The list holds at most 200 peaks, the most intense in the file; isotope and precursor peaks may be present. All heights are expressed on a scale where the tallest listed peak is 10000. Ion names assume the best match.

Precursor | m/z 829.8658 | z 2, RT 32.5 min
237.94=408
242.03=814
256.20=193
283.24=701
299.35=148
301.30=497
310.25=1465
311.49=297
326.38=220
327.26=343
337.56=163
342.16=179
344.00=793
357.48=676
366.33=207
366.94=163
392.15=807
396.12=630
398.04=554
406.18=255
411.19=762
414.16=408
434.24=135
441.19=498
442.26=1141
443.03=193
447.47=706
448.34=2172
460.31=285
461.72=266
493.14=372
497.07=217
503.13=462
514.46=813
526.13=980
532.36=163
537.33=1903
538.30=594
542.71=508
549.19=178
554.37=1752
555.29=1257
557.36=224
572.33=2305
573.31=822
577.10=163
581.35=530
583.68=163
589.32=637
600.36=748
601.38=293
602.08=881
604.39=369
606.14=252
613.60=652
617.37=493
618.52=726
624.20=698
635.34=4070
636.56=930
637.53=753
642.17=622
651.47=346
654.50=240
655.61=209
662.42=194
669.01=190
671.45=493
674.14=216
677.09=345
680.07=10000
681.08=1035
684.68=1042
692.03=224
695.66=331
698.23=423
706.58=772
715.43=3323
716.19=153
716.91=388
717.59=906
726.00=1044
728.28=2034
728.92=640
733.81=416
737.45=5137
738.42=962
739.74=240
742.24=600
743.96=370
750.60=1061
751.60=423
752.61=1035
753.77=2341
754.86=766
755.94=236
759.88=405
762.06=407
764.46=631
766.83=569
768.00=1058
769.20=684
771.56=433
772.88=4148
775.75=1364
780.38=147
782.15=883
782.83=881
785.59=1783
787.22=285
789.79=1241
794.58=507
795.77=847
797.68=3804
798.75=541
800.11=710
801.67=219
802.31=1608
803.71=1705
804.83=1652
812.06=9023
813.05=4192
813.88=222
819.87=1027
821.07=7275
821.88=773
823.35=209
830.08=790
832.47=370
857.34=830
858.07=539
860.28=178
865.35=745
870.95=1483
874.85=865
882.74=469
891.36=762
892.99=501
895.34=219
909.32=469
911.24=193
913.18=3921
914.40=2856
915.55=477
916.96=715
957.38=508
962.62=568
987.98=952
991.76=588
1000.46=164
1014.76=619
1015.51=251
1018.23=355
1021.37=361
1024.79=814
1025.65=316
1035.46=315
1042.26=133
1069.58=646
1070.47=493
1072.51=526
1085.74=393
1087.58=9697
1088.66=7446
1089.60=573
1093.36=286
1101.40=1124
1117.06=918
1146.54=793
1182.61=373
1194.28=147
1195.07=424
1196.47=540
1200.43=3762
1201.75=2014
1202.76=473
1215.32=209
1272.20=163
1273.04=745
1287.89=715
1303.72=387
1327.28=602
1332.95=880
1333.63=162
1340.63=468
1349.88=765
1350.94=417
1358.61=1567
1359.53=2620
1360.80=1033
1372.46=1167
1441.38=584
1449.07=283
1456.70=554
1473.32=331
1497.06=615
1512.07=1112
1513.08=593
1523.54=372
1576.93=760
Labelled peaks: {"310.25": "y2", "441.19": "b5-18", "442.26": "b5-17", "554.37": "b6-18", "572.33": "b6", "573.31": "b6 13C", "617.37": "y5-18", "635.34": "y5", "680.07": "y11^2", "728.28": "b7-18", "737.45": "y12^2", "750.60": "y6", "751.60": "y6 13C", "772.88": "y13^2", "821.07": "p-18^2", "891.36": "b8-18", "909.32": "b8", "913.18": "y7", "1087.58": "y8", "1088.66": "y8 13C", "1093.36": "b10-18", "1182.61": "y9-18", "1200.43": "y9", "1340.63": "y11-18", "1358.61": "y11"}
First choice: NADGTIC[+71.0371]YDSTHYK (probable, 90%)
Protein's organism: Homo sapiens
Observed mass: 1657.717 Da

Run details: Derived from Homo sapiens. Experimental condition: strain: ABC-1; material: cells; health: lung adenocarcinoma. Proteins were cut into peptides with trypsin. These are CID spectra acquired on LTQ Orbitrap. Expect fragment mass errors of up to 0.5 m/z.